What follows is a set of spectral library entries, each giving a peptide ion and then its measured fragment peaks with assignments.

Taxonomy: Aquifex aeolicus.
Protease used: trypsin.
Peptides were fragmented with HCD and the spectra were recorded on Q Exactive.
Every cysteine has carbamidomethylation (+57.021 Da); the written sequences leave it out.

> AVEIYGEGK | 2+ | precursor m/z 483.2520
159.113=7
161.092=15
169.097=5
171.113=48 b2
175.119=21
185.165=6
186.123=9 y2-H2O
189.087=8
197.129=8
201.123=18
204.134=30 y2
207.113=6
208.980=5
215.139=17
221.127=7
229.119=12
233.093=6
237.122=7
243.133=6
246.156=5
249.099=13
249.161=7
251.103=98
258.146=6
260.197=12
262.074=5
270.144=6
272.124=11
272.174=8
276.155=8
279.097=35
300.155=14 b3
333.176=6 y3
342.176=9
350.133=7 int YGE
359.204=32
389.242=5
390.198=26 y4
452.214=8
466.281=8
473.247=33
476.224=6
523.297=12
540.294=8
545.309=6
549.266=12
553.261=43 y5
560.170=5
574.211=8
574.295=100
580.320=49
603.281=7
637.229=6
666.347=32 y6
678.309=16
687.377=75
693.405=14
734.419=8
736.713=6
777.377=32 y7-H2O
795.387=71 y7
863.447=6
864.435=19
865.424=6
ID confidence: 99%

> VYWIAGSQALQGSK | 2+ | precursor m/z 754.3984
152.071=13
159.092=93 imm W
166.061=18
171.113=12
175.120=12
181.109=6
209.104=14
218.150=7
235.144=30 a2
263.113=7
263.139=26 b2
265.118=22
270.109=8
272.176=33 int WI-CO
288.203=6
291.166=12 y3
293.112=14
300.170=9 int WI
308.170=6
349.126=7
350.150=13 int YW
364.115=10
369.176=6
371.206=6 int WIA
399.155=8
402.200=8 y4-NH3
404.197=8
419.224=16 y4
432.235=6
449.218=39 b3
484.324=41
491.272=48
532.282=16
562.302=6 b4
572.804=6
573.307=9
583.393=12
603.345=9 y6
621.286=30
671.844=24
672.343=28 b6-H2O
712.436=12
719.356=7
736.377=7
744.366=9
794.401=9
811.397=10
818.442=13 y8
827.465=8
875.460=64 y9
884.486=35
907.418=13
923.445=13
946.493=100 y10
963.510=7
979.522=11
981.536=78
1022.436=14
1035.491=6
1051.516=8
1059.579=42 y11
1144.565=6
1241.564=6
1245.645=31
ID confidence: 99%

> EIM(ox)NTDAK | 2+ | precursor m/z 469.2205
167.050=40
175.119=67
176.054=38
197.128=96
199.071=63
214.052=62
215.139=96 a2
218.149=99 y2
227.067=53
255.110=42
281.077=76
325.113=49
359.920=47
372.158=46 b3-H2O
421.225=57
423.049=38
434.223=47 y4
437.257=59
447.165=42
477.151=41
485.286=54
548.268=89 y5
689.423=96
695.296=100 y6
ID confidence: 98%

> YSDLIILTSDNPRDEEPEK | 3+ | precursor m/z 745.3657
175.118=16
199.180=22 int LI-CO
201.124=8 int DL-CO
209.103=13
215.139=14 int LT
223.107=18 a2
227.102=8 int EP
227.175=24 int LI
229.119=11 int DL
241.082=7 int EE-H2O
243.135=13
251.102=13 b2
258.146=7 y2-H2O
259.093=7 int EE
261.156=7
265.117=7
308.172=7
316.151=15 y5^2
342.202=14 int DLI
348.120=23 b3-H2O
366.129=65 b3
373.208=41 y3
418.218=9
429.235=9 int SDLI
451.219=31 a4
479.213=33 b4
484.241=6 y4-H2O
557.266=10 y9^2
564.304=11 a5
574.294=8 b5-H2O
592.299=17 b5
614.781=7 y10^2
631.293=8 y5
658.294=15 y11^2
708.813=46 y12^2
760.403=15
761.404=21
765.358=64 y13^2
804.468=8
813.393=11 y14-NH3^2
821.898=100 y14^2
874.445=8
875.440=11
878.444=44 y15^2
934.988=11 y16^2
992.500=9 y17^2
993.005=13 y17^2+i
999.478=11 y8
1004.491=14
1036.022=7 y18^2
1036.515=15
1044.415=9
1104.503=8
1113.517=9 y9
1157.505=9
1262.586=7
1270.584=14
1284.640=9
1315.573=15 y11
1355.670=7
1383.641=7
1416.621=15 y12
1417.621=17 y12+i
1530.704=7
ID confidence: 99%

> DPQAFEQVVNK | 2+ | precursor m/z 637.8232
157.134=7
167.081=7
185.092=52 a2
185.165=6
187.144=6
195.076=26 b2-H2O
199.180=15
203.102=14
213.087=60 b2
215.139=12
226.118=29 int PQ
227.102=9
227.175=7
230.113=12
231.097=17
243.135=8
244.129=10 y2-NH3
248.160=14
261.155=42 y2
280.165=9
297.155=8 int PQA
306.108=9
308.160=13
323.135=15 b3-H2O
326.171=47
341.145=35 b3
342.125=7
344.181=14
347.228=13
360.224=33 y3
405.177=10 int FEQ
411.260=7
412.182=33 b4
439.256=6
459.292=15 y4
476.208=7
504.246=9 int FEQV
522.779=13 y9-H2O^2
559.250=10 b5
570.241=7
573.325=100
575.287=9
580.308=18 y10^2
587.352=13 y5
591.279=14
603.318=7
686.319=7
688.356=33
690.351=7
716.394=29 y6
737.368=6
799.381=12
816.348=7 b7
817.392=68
819.412=6
846.445=9
863.461=62 y7
915.422=10 b8
930.477=49
932.494=6
934.498=71 y8
1043.561=18
1045.535=19 y9-NH3
1062.557=17 y9
ID confidence: 99%